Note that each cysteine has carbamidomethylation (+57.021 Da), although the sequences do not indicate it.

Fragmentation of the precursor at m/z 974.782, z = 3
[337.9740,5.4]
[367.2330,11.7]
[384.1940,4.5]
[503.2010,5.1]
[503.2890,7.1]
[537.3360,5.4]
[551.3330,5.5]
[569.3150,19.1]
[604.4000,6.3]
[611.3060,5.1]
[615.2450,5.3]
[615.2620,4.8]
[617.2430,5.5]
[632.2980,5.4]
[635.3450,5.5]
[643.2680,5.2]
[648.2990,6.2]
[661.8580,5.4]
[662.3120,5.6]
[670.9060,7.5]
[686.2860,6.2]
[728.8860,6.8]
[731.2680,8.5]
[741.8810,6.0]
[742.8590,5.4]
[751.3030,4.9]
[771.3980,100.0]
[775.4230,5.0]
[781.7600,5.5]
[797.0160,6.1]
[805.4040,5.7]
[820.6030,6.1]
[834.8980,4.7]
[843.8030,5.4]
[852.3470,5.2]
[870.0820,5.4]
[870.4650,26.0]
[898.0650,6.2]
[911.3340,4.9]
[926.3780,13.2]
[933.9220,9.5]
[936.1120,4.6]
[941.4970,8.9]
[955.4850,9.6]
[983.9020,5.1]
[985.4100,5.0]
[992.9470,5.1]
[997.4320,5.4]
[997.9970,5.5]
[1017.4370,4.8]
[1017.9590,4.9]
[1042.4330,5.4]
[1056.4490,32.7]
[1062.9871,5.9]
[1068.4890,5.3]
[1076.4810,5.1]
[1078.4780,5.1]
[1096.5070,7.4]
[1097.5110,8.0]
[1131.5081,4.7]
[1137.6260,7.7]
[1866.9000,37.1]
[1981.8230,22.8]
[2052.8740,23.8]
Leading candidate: GGGGASGGGGGGGGAAAPCELDDPVAVPADELAR
Conf.: 0.90
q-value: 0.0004; Protein match: Uncharacterized protein (CHLRE_01g016001v5, A0A2K3E5X7); Order taken from the database: G1-G10, G13-A16, P18-C19, E20-D23, P24-V25, P28-R34
What each peak is:
[337.9740,5.4] <unassigned>
[367.2330,11.7] <PVAV internal>
[384.1940,4.5] <unassigned>
[503.2010,5.1] <unassigned>
[503.2890,7.1] <unassigned>
[537.3360,5.4] <unassigned>
[551.3330,5.5] <unassigned>
[569.3150,19.1] <y11++>
[604.4000,6.3] <unassigned>
[611.3060,5.1] <unassigned>
[615.2450,5.3] <b10>
[615.2620,4.8] <unassigned>
[617.2430,5.5] <unassigned>
[632.2980,5.4] <unassigned>
[635.3450,5.5] <unassigned>
[643.2680,5.2] <unassigned>
[648.2990,6.2] <unassigned>
[661.8580,5.4] <unassigned>
[662.3120,5.6] <unassigned>
[670.9060,7.5] <unassigned>
[686.2860,6.2] <unassigned>
[728.8860,6.8] <unassigned>
[731.2680,8.5] <unassigned>
[741.8810,6.0] <unassigned>
[742.8590,5.4] <unassigned>
[751.3030,4.9] <unassigned>
[771.3980,100.0] <y7>
[775.4230,5.0] <unassigned>
[781.7600,5.5] <unassigned>
[797.0160,6.1] <unassigned>
[805.4040,5.7] <y15++>
[820.6030,6.1] <unassigned>
[834.8980,4.7] <unassigned>
[843.8030,5.4] <unassigned>
[852.3470,5.2] <unassigned>
[870.0820,5.4] <unassigned>
[870.4650,26.0] <y8>
[898.0650,6.2] <unassigned>
[911.3340,4.9] <unassigned>
[926.3780,13.2] <unassigned>
[933.9220,9.5] <unassigned>
[936.1120,4.6] <unassigned>
[941.4970,8.9] <y9>
[955.4850,9.6] <unassigned>
[983.9020,5.1] <unassigned>
[985.4100,5.0] <b16>
[992.9470,5.1] <unassigned>
[997.4320,5.4] <unassigned>
[997.9970,5.5] <unassigned>
[1017.4370,4.8] <unassigned>
[1017.9590,4.9] <unassigned>
[1042.4330,5.4] <unassigned>
[1056.4490,32.7] <b17>
[1062.9871,5.9] <unassigned>
[1068.4890,5.3] <unassigned>
[1076.4810,5.1] <unassigned>
[1078.4780,5.1] <unassigned>
[1096.5070,7.4] <unassigned>
[1097.5110,8.0] <y22++>
[1131.5081,4.7] <unassigned>
[1137.6260,7.7] <y11>
[1866.9000,37.1] <y17>
[1981.8230,22.8] <b25>
[2052.8740,23.8] <b26>

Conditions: Organism: Chlamydomonas reinhardtii. Conditions of this sample: material: purified mitochondria; extract: immunoprecipitation eluate. The enzyme used for digestion was trypsin. Spectra from Q Exactive.